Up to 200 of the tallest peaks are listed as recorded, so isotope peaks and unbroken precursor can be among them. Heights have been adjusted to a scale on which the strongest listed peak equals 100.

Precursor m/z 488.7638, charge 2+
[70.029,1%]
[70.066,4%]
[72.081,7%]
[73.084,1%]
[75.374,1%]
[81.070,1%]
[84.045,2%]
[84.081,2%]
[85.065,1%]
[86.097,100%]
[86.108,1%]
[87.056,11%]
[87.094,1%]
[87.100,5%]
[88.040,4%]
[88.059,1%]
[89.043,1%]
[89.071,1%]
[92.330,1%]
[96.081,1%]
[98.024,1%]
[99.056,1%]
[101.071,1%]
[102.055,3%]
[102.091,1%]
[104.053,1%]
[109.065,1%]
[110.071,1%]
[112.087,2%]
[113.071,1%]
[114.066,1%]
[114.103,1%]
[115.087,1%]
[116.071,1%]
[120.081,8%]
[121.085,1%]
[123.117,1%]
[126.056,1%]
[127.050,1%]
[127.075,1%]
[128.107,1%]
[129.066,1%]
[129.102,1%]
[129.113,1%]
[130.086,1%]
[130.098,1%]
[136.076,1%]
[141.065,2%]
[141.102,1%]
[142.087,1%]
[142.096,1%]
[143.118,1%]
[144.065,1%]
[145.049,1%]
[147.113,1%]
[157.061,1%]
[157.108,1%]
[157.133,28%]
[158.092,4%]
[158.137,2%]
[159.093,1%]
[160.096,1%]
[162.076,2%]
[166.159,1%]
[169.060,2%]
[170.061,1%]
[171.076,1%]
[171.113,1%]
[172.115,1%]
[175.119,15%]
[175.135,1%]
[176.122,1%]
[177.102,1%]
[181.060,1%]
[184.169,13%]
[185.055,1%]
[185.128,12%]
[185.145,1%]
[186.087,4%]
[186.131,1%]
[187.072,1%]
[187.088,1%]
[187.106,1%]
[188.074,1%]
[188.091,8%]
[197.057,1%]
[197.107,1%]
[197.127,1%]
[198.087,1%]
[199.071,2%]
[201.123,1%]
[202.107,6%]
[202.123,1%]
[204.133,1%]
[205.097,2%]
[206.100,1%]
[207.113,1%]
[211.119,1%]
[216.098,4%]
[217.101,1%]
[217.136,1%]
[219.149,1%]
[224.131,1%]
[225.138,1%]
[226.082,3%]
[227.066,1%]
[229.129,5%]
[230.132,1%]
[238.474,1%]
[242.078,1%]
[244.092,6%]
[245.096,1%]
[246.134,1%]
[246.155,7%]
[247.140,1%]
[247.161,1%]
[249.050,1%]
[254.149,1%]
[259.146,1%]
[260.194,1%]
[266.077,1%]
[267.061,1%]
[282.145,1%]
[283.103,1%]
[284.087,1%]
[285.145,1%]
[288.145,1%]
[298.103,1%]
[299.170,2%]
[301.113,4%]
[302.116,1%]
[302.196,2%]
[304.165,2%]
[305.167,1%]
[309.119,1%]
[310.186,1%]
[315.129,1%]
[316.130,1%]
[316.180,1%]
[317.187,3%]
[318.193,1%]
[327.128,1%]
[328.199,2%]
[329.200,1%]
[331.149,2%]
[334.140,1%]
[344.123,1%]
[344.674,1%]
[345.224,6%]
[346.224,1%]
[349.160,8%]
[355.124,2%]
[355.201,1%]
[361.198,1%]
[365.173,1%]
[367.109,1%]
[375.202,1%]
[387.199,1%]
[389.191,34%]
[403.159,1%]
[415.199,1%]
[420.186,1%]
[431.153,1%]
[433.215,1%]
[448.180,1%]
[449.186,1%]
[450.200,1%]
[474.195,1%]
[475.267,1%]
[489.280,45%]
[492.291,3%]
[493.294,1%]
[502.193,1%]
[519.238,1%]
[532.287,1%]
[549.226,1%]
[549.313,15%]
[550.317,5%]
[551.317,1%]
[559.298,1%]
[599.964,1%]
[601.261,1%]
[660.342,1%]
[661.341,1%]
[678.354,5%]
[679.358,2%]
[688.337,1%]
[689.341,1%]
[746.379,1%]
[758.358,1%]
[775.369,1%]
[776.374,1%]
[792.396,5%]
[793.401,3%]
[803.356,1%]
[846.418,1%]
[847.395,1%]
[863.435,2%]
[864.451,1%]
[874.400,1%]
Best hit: LANEGFVAR (99%)
Elemental formula: C43H69N13O13
Calculated mass: 975.5138 Da
Precursor error: -0.7 ppm
Explained intensity: 60%
Backbone bonds with an ion: 8 of 8
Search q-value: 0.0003
Ions assigned: 175.119 y1, 246.155 y2, 345.224 y3, 492.291 y4, 549.313 y5, 678.354 y6, 792.396 y7, 863.435 y8, 185.128 b2, 299.170 b3, 157.108 y1-H2O, 158.092 y1-NH3, 229.129 y2-NH3, 328.199 y3-NH3, 475.267 y4-NH3, 532.287 y5-NH3, 660.342 y6-H2O, 775.369 y7-NH3, 282.145 b3-NH3, 157.133 a2, 143.118 int. VA-CO, 169.060 int. EG-H2O, 171.113 int. VA, 177.102 int. GF-CO, 186.087 int. AN, 187.072 int. EG, 205.097 int. GF, 216.098 int. NE-CO, 226.082 int. NE-H2O, 244.092 int. NE, 283.103 int. NEG-H2O, 301.113 int. NEG, 304.165 int. GFV, 315.129 int. ANE, 316.130 int. EGF-H2O, 334.140 int. EGF, 375.202 int. GFVA, 448.180 int. NEGF, 72.081 Imm-V, 84.045 Imm-E-H2O, 86.097 Imm-L/I, 87.056 Imm-N, 102.055 Imm-E, 112.087 Imm-R-NH3, 120.081 Imm-F, 129.113 Imm-R, 73.084 Imm-V M+1, 121.085 Imm-F M+1, 158.137 a2 M+1, 170.061 int. EG-H2O M+1, 176.122 y1 M+1, 186.131 b2 M+1, 187.088 int. AN M+1, 188.074 int. EG M+1, 206.100 int. GF M+1, 217.101 int. NE-CO M+1, 230.132 y2-NH3 M+1, 245.096 int. NE M+1, 247.161 y2 M+1, 302.116 int. NEG M+1, 305.167 int. GFV M+1, 329.200 y3-NH3 M+1, 346.224 y3 M+1, 449.186 int. NEGF M+1, 493.294 y4 M+1, 550.317 y5 M+1, 551.317 y5 M+2, 661.341 y6-H2O M+1, 679.358 y6 M+1, 776.374 y7-NH3 M+1, 793.401 y7 M+1

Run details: Digestion: trypsin. The spectra were recorded with HCD fragmentation.